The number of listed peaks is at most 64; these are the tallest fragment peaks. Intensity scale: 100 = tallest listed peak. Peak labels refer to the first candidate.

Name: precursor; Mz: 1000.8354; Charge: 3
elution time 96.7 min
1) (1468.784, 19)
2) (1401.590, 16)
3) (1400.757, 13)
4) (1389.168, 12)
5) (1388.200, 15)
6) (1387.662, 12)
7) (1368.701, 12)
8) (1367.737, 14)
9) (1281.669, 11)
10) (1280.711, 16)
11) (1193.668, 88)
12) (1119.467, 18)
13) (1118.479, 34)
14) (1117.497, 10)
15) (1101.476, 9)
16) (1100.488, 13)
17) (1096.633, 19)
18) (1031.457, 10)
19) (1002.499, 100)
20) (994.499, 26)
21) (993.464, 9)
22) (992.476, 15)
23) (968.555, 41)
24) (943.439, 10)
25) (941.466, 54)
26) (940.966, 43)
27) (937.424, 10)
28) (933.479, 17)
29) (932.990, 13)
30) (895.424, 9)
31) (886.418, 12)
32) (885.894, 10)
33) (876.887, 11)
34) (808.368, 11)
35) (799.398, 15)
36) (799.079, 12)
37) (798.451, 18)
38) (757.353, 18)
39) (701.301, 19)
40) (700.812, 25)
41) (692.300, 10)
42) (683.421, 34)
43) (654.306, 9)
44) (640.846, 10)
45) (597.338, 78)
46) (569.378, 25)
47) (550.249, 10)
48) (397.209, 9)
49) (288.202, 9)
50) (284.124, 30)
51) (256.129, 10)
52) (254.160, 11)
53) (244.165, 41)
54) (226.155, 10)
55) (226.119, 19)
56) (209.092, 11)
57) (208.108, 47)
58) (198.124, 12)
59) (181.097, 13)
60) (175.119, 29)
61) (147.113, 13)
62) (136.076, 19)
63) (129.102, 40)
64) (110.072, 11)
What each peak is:
* 175.12 = y1 +R
* 288.20 = y2 +L
* 569.38 = y5 +PAL
* 683.42 = y6 +N
* 798.45 = y7 +D
* 968.56 = y9 +GL
* 1193.67 = y11 +PQ
* 597.34 = y11^2
* 1280.71 = y12 +S
* 640.85 = y12^2
* 1367.74 = y13 +S
* 1468.78 = y14 +T
* 932.99 = y18^2
* 226.12 = b2 +QP
* 208.11 = b2-H2O
* 209.09 = b2-NH3
* 943.44 = b9-H2O
* 1031.46 = b10-NH3
* 1117.50 = b11-H2O
* 1118.48 = b11-NH3
* 1401.59 = b14-NH3
* 700.81 = b14-H2O^2
* 701.30 = b14-NH3^2
* 757.35 = b15-H2O^2
* 808.37 = b16-NH3^2
* 198.12 = a2
* 994.50 = p-H2O^3
* 256.13 = int PGT
* 284.12 = int PGE
* 397.21 = int PGEI
* 110.07 = H immonium
Best candidate: QPPGTQQSHSSPGEITSSPQGLDNPALLR with an M+1 precursor
Reliability: fairly high
Chemical formula: C126H203N39O46 | Monoisotopic mass: 2998.4744 Da | Matched intensity: 54% | From protein: Protein DDI1 homolog 2 (DDI2, Q5TDH0) | Species: Homo sapiens | Neutral mass: 2999.484 Da (M+1 peak) | Order taken from the database: Q1-P2, P3-S11, P12-I15, P19-Q20, G21-L22, P25-L27

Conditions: Biological source: Homo sapiens. Conditions of this sample: strain: primary erythroid progenitor (CFU-E) cells; material: whole cell lysate; clinical group: healthy donor; treatment: unstimulated, growth factor deprived; method: label-free LC-MS/MS, Q Exactive. Proteolytic enzyme: trypsin. The spectra were recorded with HCD fragmentation.